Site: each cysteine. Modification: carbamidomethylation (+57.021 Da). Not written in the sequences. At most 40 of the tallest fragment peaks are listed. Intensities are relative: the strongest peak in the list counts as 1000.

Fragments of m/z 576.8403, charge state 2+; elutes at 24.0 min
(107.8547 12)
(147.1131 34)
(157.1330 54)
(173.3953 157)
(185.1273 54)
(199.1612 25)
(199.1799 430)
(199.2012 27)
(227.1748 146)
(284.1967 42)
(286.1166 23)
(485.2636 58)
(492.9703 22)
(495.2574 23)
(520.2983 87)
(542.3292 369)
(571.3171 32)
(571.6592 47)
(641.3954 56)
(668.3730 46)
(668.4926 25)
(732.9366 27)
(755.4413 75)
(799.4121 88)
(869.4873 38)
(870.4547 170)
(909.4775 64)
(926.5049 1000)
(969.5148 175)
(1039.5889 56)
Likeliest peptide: IIGNNVPQGIK
Certainty: 99%
Not ruled out: -
PTMs: none
Mass error: -0.2 ppm
Matched intensity: 71%
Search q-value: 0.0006
From protein: Glycosyltransferase RgtA/B/C/D-like domain-containing protein (FEAC_29130, A0A0D8FQC8)
Protein positions: 369-379
Species: Ferrimicrobium acidiphilum
Measured neutral mass: 1151.666 Da
Cleavage: one end was not made by the enzyme
Residues the ladder does not order: P7-I10
Assigned peaks:
(107.8547 12) n/a
(147.1131 34) y1
(157.1330 54) n/a
(173.3953 157) n/a
(185.1273 54) n/a
(199.1612 25) n/a
(199.1799 430) a2
(199.2012 27) n/a
(227.1748 146) b2
(284.1967 42) b3
(286.1166 23) int GNN
(485.2636 58) n/a
(492.9703 22) n/a
(495.2574 23) b5-NH3
(520.2983 87) y10^2
(542.3292 369) y5
(571.3171 32) n/a
(571.6592 47) n/a
(641.3954 56) y6
(668.3730 46) n/a
(668.4926 25) n/a
(732.9366 27) n/a
(755.4413 75) y7
(799.4121 88) n/a
(869.4873 38) y8
(870.4547 170) n/a
(909.4775 64) y9-NH3
(926.5049 1000) y9
(969.5148 175) n/a
(1039.5889 56) y10

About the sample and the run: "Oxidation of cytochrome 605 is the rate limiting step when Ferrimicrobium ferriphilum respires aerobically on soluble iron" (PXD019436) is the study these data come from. The specimen is from Ferrimicrobium acidiphilum DSM 19497. Conditions of this sample: run type: fraction series; strain: DSM 19497; material: cells; fraction: basic reverse phase fraction 10. The digest was prepared with trypsin. Note that the data were acquired on Orbitrap Fusion with HCD fragmentation.